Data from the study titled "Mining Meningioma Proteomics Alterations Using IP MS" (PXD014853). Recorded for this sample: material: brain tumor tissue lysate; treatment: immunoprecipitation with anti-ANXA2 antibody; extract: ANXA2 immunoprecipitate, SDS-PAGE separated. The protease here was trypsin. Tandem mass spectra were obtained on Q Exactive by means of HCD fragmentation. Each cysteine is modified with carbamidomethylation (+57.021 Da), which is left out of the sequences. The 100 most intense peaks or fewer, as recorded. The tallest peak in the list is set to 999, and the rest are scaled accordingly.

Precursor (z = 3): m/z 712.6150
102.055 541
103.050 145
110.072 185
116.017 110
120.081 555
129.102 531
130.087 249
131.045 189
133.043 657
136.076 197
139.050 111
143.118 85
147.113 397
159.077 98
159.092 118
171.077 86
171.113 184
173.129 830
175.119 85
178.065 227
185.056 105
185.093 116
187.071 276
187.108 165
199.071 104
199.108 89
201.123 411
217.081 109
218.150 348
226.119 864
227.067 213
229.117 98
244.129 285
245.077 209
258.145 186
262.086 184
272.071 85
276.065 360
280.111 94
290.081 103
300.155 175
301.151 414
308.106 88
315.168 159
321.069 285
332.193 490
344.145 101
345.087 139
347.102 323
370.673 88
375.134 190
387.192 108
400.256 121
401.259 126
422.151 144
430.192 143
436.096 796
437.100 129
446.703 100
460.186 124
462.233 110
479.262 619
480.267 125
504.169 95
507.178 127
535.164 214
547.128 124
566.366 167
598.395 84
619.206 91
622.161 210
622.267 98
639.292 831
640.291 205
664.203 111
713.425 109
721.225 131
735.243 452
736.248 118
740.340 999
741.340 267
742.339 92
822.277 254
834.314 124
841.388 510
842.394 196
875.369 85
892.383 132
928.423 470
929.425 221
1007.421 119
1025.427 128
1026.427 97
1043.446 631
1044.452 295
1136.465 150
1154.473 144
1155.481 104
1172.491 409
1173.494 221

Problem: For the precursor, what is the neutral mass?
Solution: Evaluating 3 × (m/z − 1.00728) gives 2134.823 Da.

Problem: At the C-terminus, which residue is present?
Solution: K (lysine).

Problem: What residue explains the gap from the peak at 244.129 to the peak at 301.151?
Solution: The peaks are 57.022 apart, matching glycine (G) with residue mass 57.021.

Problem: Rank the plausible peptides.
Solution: [Carbamyl]-SLGECCDVEDSTTCFNAK 90%

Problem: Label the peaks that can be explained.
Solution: y6 = 740.34; b2-H2O = 226.12; y5 = 639.29; internal CCD = 436.10; C(cam) immonium = 133.04; y9 = 1043.45; y4 = 479.26; F immonium = 120.08; E immonium = 102.06; y1-H2O = 129.10; y7 = 841.39; y3 = 332.19; y8 = 928.42; b3 = 301.15; y2-NH3 = 201.12; y10 = 1172.49; y1 = 147.11; internal CD = 276.07; y2 = 218.15; internal GEC = 347.10; y9 13C = 1044.45; b2 = 244.13; internal CC = 321.07; internal GE = 187.07; y6 13C = 741.34; y1-NH3 = 130.09; y8 13C = 929.43; y10 13C = 1173.49; internal CCDV = 535.16; internal ED-H2O = 227.07; internal ED = 245.08; y5 13C = 640.29; y7 13C = 842.39; internal CDV = 375.13; b1 = 131.05; internal TC = 262.09; internal LG = 171.11; internal LGE = 300.16; y3-NH3 = 315.17; a1 = 103.05; internal CFN = 422.15; y10-H2O = 1154.47; b4 = 430.19; internal CCD 13C = 437.10; y4 13C = 480.27; internal LGEC = 460.19; y4-NH3 = 462.23; internal ED-CO = 217.08; y10-H2O 13C = 1155.48; internal EC = 290.08; internal DVE = 344.15; internal VE = 229.12; y5-NH3 = 622.27; internal GE-CO = 159.08; internal CF-CO = 280.11; y6 13C2 = 742.34; internal CF = 308.11; y6^2 = 370.67; internal EC-H2O = 272.07; internal LG-CO = 143.12

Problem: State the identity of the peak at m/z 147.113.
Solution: The peak at m/z 147.113 belongs to y1, i.e. the last residue (K), charge 1+.

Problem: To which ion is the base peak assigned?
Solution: m/z 740.340 = y6; the last 6 residues (TCFNAK), charge 1+.

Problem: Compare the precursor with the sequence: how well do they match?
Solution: The error is -0.5 ppm, given a calculated m/z of 712.6153.